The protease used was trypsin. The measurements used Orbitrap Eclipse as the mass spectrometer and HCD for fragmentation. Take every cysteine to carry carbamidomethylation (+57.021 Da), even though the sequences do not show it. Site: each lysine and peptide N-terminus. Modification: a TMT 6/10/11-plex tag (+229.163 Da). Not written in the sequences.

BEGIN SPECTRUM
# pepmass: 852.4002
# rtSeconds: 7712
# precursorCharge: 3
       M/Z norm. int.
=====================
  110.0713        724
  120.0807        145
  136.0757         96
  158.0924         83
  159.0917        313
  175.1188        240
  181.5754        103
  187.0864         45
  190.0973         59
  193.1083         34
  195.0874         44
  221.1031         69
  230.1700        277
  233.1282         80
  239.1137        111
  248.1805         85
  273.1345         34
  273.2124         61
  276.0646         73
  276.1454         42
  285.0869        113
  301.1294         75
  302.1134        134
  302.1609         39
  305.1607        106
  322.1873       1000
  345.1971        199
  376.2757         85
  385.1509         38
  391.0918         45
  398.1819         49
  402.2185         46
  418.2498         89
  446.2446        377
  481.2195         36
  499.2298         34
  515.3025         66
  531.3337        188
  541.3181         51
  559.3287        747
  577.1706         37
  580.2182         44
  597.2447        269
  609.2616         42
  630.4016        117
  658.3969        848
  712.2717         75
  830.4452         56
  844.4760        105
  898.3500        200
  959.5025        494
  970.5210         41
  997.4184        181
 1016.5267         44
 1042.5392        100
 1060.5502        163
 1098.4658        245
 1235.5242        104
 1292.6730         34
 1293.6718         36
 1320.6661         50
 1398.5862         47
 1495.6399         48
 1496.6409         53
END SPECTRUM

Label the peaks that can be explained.
y1 (175.1188), y2 (322.1873), y4 (597.2447), y5 (712.2717), y6 (898.3500), y7 (997.4184), y8 (1098.4658), y9 (1235.5242), y10 (1398.5862), y11 (1495.6399), b1 (345.1971), b2 (446.2446), b3 (559.3287), b4 (658.3969), b5 (844.4760), b6 (959.5025), b7 (1060.5502), b9 (1320.6661), y1-NH3 (158.0924), y2-NH3 (305.1607), y4-NH3 (580.2182), y9-H2O++ (609.2616), b3-H2O (541.3181), b7-H2O (1042.5392), a2 (418.2498), a3 (531.3337), a4 (630.4016), a9 (1292.6730), HT-H2O internal (221.1031), HT internal (239.1137), YH-CO internal (273.1345), DC internal (276.0646), YH internal (301.1294), WD internal (302.1134), DCD internal (391.0918), PYH internal (398.1819), TPYH internal (499.2298), WDCD internal (577.1706), Imm-H (110.0713), Imm-F (120.0807), Imm-Y (136.0757), Imm-W (159.0917), cleaved tag (230.1700), a9 M+1 (1293.6718), y11 M+1 (1496.6409)

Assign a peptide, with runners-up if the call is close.
DTLVWDTPYHTVWDCDFR (secure)